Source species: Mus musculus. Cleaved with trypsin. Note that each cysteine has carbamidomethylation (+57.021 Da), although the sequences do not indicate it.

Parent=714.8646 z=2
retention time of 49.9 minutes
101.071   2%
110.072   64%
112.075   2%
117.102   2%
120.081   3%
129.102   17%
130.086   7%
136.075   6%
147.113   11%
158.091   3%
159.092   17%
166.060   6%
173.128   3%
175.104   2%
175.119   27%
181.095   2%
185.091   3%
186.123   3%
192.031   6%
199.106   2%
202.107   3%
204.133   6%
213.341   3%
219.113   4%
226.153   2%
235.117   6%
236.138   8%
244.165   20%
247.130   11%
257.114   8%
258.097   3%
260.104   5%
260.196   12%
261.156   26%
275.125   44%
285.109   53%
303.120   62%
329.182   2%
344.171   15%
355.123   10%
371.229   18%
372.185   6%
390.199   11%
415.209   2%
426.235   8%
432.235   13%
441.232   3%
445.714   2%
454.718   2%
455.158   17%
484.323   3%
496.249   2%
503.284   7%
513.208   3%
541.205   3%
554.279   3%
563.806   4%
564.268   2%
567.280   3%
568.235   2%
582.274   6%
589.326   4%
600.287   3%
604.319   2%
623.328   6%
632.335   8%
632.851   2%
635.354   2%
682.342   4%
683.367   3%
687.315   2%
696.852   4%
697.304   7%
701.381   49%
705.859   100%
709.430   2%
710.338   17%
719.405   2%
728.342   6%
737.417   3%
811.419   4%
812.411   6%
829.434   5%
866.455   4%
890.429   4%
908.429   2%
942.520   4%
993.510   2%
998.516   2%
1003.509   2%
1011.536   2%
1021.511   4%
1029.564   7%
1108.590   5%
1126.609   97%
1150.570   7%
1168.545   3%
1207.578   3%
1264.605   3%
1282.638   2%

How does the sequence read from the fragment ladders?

The precursor at m/z 714.8646 with charge 2+ has a neutral mass of 1427.715 Da.

Take water plus a proton (19.018) as the start and read the y series from the C-terminus:
y1 147.113: +128.095 = K
y2 204.133: +57.020 = G
y3 261.156: +57.023 = G
y4 390.199: +129.043 = E
y5 503.284: +113.085 = L/I
y6 604.319: +101.035 = T
y7 701.381: +97.062 = P
y8 829.434: +128.053 = Q
y9 942.520: +113.086 = L/I
y10 1029.564: +87.044 = S
y11 1126.609: +97.045 = P
Last y ion to MH+: 302.11 = residues left unassigned

The b series is read from the N-terminus and starts from a proton (1.007):
b1 166.060: +165.053 = H with the terminal +27.99
b2 303.120: +137.060 = H
b(n) 600.287: +297.167 = residues left unassigned
b(n) 728.342: +128.055 = Q

Matched to (fo)-HHPSIQPTLEGGK, 1427.716 Da calc. Caveat: nothing in these steps tells L from I.

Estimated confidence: strong, 85%
Ion assignments:
101.071 → immonium Q
110.072 → immonium H
129.102 → y1-18
130.086 → y1-17
147.113 → y1
166.060 → b1
181.095 → internal PT-18
185.091 → internal PS
186.123 → y2-18
199.106 → internal PT
204.133 → y2
235.117 → internal HP
261.156 → y3
275.125 → a2
285.109 → b2-18
303.120 → b2
329.182 → internal SIQ
372.185 → a3
390.199 → y4
426.235 → internal PSIQ
441.232 → internal PTLE
454.718 → b8-18^2
503.284 → y5
563.806 → y11^2
582.274 → b5-18
600.287 → b5
604.319 → y6
623.328 → y12-18^2
632.335 → y12^2
683.367 → y7-18
701.381 → y7
705.859 → precursor-18^2
710.338 → b6-18
728.342 → b6
811.419 → y8-18
812.411 → y8-17
829.434 → y8
908.429 → b8-18
942.520 → y9
1011.536 → y10-18
1021.511 → b9-18
1029.564 → y10
1108.590 → y11-18
1126.609 → y11
1150.570 → b10-18
1207.578 → b11-18
1264.605 → b12-18
1282.638 → b12